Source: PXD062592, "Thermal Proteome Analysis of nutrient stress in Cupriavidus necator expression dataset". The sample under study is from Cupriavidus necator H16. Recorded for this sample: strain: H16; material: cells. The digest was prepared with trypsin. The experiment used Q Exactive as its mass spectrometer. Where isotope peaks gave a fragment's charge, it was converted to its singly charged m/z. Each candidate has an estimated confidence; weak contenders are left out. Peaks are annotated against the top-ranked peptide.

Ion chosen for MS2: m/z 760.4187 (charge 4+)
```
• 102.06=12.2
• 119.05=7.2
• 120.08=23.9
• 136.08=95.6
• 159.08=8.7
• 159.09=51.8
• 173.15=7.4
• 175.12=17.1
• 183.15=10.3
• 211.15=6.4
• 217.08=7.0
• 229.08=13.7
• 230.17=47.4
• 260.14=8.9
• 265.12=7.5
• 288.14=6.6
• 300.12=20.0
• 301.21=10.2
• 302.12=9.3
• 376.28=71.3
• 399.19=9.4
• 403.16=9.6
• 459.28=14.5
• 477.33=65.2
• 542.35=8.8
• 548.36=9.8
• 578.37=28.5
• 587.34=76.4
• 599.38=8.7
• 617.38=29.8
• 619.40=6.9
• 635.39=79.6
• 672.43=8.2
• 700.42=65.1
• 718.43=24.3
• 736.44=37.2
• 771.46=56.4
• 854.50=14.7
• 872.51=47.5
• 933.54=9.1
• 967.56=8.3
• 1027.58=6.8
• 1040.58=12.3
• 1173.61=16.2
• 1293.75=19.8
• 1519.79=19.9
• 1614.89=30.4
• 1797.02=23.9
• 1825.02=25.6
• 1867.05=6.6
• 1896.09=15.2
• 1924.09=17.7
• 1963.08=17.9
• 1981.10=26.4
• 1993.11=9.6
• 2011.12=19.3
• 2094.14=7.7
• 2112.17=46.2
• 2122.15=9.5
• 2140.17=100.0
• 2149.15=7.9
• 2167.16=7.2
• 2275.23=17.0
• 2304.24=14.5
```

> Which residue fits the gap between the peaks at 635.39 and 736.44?
Difference 101.05, in line with threonine (T) (residue mass 101.05).

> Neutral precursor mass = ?
Computed: 3037.646 Da. Method: (m/z − 1.00728) × 4.

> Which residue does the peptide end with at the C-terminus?
Lysine, K.

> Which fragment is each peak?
{"y1 +K(+229.16)": 376.28, "y2 +T": 477.33, "y3 +T": 578.37, "y4 +G": 635.39, "y5 +T": 736.44, "y15++": 933.54, "y16 +D": 1981.10, "y17 +W": 2167.16, "b1 +(+229.16)-A": 301.21, "b3 +GT": 459.28, "b4 +Q": 587.34, "b5 +L": 700.42, "b6 +A": 771.46, "b7 +T": 872.51, "b9 +WD": 1173.61, "b13": 1614.89, "b15 +PI": 1825.02, "b16 +V": 1924.09, "b17 +S": 2011.12, "b18 +E": 2140.17, "y4-H2O": 617.38, "y5-H2O": 718.43, "y16-H2O": 1963.08, "y17-H2O": 2149.15, "b7-H2O": 854.50, "b8-H2O": 1040.58, "b17-H2O": 1993.11, "b18-H2O": 2122.15, "a5": 672.43, "a15": 1797.02, "a16": 1896.09, "a18": 2112.17, "int GT": 159.08, "int PI-CO": 183.15, "int PI": 211.15, "int SE": 217.08, "int TW-CO": 260.14, "int YT": 265.12, "int TW": 288.14, "int WD": 302.12, "int TWD": 403.16, "imm. E": 102.06, "imm. Y": 136.08, "imm. W": 159.09, "intact tag": 230.17}

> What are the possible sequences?
(+229.16)-AGTQLATWDALTRPIVSEYTGTTK(+229.16) (very high, 99%)

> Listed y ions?
y1, y2, y3, y4, y5, y15, y16 and y17.

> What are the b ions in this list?
b1, b3, b4, b5, b6, b7, b9, b13, b15, b16, b17 and b18.

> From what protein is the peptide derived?
DNA-directed RNA polymerase subunit beta' (rpoC, Q0K607), residues 1020 to 1043.